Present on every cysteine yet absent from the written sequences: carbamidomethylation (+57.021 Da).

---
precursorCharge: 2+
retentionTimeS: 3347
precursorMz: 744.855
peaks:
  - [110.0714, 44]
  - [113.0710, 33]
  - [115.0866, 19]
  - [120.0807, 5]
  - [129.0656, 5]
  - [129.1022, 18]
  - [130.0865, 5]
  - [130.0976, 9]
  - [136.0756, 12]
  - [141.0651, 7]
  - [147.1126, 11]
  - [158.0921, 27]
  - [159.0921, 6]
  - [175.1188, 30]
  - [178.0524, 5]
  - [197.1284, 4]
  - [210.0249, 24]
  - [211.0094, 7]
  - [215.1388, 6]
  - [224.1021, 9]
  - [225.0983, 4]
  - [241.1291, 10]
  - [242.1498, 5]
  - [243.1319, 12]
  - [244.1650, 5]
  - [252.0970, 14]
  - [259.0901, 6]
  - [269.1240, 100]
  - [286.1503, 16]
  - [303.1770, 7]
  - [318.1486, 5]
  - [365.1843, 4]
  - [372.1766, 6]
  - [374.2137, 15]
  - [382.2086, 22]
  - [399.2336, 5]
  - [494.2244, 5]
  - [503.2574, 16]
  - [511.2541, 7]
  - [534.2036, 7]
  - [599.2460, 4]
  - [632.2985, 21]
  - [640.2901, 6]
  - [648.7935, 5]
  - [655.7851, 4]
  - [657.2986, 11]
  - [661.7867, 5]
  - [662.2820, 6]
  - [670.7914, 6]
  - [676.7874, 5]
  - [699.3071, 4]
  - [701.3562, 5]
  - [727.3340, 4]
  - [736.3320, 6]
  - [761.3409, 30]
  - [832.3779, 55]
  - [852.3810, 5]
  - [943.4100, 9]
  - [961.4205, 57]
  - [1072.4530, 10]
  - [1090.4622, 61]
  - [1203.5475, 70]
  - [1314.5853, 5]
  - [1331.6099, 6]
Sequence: R(cit)QLEEAEEEAQR (90%)
Elemental formula: C59H97N19O26
Bonds covered: 11 of 11
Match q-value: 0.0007
From protein: Myosin-9 (MYH9, P35579)
Protein positions: 1877-1888
Organism: Homo sapiens
Neutral mass: 1487.695 Da
Order taken from the database: none
Matched peaks: {"175.12": "y1+", "303.18": "y2+", "374.21": "y3+", "503.26": "y4+", "632.30": "y5+", "761.34": "y6+", "832.38": "y7+", "961.42": "y8+", "1090.46": "y9+", "1203.55": "y10+", "1331.61": "y11+", "286.15": "b2+", "399.23": "b3+", "1314.59": "b11+", "158.09": "y1-NH3+", "943.41": "y8-H2O+", "1072.45": "y9-H2O+", "657.30": "y11-H2O++", "269.12": "b2-NH3+", "382.21": "b3-NH3+", "511.25": "b4-NH3+", "640.29": "b5-NH3+", "648.79": "b11-H2O++", "130.10": "a1+", "736.33": "p-NH3++", "215.14": "int(LE-CO)", "242.15": "int(QL)", "243.13": "int(LE)", "259.09": "int(EE)", "372.18": "int(LEE)"}

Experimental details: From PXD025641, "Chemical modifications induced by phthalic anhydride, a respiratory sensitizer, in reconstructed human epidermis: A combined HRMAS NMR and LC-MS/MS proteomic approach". The biological material was derived from Homo sapiens. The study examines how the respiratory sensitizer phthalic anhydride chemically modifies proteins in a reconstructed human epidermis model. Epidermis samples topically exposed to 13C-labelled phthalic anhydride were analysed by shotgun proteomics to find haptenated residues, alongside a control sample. The sample: material: reconstructed human epidermis. Cleaved with trypsin. Instrument used: Q Exactive HF.